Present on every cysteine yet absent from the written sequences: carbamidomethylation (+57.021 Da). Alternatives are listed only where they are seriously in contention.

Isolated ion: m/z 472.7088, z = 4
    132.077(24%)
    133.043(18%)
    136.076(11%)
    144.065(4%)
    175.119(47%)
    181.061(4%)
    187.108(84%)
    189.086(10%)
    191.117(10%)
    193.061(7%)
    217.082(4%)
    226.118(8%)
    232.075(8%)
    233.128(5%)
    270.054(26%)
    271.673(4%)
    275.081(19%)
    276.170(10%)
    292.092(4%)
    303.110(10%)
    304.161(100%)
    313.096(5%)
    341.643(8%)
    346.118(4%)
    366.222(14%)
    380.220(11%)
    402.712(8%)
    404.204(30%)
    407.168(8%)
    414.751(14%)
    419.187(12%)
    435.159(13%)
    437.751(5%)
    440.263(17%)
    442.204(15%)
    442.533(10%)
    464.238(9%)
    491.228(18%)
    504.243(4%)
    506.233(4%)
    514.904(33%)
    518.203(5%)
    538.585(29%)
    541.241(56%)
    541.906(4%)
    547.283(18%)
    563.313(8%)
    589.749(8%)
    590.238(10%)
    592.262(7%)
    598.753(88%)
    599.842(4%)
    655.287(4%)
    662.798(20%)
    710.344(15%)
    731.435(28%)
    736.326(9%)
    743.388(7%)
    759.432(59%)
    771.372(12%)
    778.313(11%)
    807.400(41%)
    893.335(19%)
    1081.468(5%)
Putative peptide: NCAAFKN[Deamidated]GGCPYKDER 99%
Modifications: deamidation on N7 | Formula: C78H118N24O27S2 | Error: +1.1 ppm | Share of listed intensity explained: 55% | Cleavages seen: 12 of 15 | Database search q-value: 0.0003 | Protein: Uncharacterized protein (NEMVEDRAFT_v1g239906, A7RQ40) | Residues: 76-91
Fragment matches: y(1) 175.119, y(2) 304.161, y(3) 419.187, y(4) 547.283, y(5) 710.344, y(6) 807.400, y(6)^2 404.204, y(9) 1081.468, y(9)^2 541.241, y(10)^2 598.753, y(11)^2 662.798, y(11)^3 442.204, y(12)^3 491.228, y(13)^3 514.904, y(14)^3 538.585, b(2) 275.081, b(3) 346.118, y(10)-NH3^2 590.238, internal CA 232.075, internal FK 276.170, internal CAA 303.110, internal PYKD 504.243, imm(C(cam)) 133.043, imm(Y) 136.076

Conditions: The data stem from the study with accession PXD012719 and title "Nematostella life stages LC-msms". The sample analysed here came from Nematostella vectensis. Digestion was done with trypsin. Precursors were fragmented using HCD; instrument: Q Exactive.